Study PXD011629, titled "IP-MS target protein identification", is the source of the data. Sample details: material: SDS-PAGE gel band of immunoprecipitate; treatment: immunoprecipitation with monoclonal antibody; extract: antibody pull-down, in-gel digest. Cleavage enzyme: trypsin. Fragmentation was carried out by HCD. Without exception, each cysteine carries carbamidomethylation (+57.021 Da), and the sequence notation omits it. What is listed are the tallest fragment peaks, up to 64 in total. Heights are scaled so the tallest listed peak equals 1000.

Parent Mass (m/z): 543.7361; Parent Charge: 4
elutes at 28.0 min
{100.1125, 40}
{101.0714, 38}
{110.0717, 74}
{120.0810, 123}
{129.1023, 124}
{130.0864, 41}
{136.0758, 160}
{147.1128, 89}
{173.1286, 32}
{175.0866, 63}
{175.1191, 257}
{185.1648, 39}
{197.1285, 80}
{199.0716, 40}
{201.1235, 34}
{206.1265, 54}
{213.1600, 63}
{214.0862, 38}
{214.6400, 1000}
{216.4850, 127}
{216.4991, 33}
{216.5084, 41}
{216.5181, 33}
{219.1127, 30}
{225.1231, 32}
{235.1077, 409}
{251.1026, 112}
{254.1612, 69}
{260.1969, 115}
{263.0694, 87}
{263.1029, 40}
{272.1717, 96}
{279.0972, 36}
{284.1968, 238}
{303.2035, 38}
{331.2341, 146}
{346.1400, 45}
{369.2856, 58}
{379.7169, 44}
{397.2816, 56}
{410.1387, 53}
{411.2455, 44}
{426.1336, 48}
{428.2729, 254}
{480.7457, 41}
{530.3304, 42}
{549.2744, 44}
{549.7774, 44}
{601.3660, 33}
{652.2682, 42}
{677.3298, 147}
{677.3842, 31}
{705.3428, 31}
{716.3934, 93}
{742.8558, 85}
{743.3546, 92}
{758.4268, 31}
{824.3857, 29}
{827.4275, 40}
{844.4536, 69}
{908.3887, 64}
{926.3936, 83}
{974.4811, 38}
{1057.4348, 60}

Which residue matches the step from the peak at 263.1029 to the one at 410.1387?
With a residue mass of 147.0354, methionine (M) with oxidation matches the gap of 147.0358.

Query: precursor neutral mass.
Take the m/z, subtract 1.00728, multiply what remains by 4, and you get 2170.915 Da.

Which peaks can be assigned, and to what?
Imm-Q (101.0714) | Imm-H (110.0717) | Imm-F (120.0810) | Imm-Y (136.0758) | y1 (175.1191) | y3-NH3++ (206.1265) | y3++ (214.6400) | a2 (235.1077) | int DY-CO (251.1026) | int PR (254.1612) | int M[Oxidation]D (263.0694) | b2 (263.1029) | int DY (279.0972) | b3-CH4SO (346.1400) | y6++ (379.7169) | b3 (410.1387) | y3-NH3 (411.2455) | int M[Oxidation]DY (426.1336) | y3 (428.2729) | y8++ (480.7457) | y9++ (549.2744) | y9++ M+1 (549.7774) | y12++ (677.3298) | y13++ (742.8558) | y13++ M+1 (743.3546) | y6 (758.4268) | y14++ (824.3857)

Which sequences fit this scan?
DFM[Oxidation]DYMGAQHSDSKDPRR, probability 0.99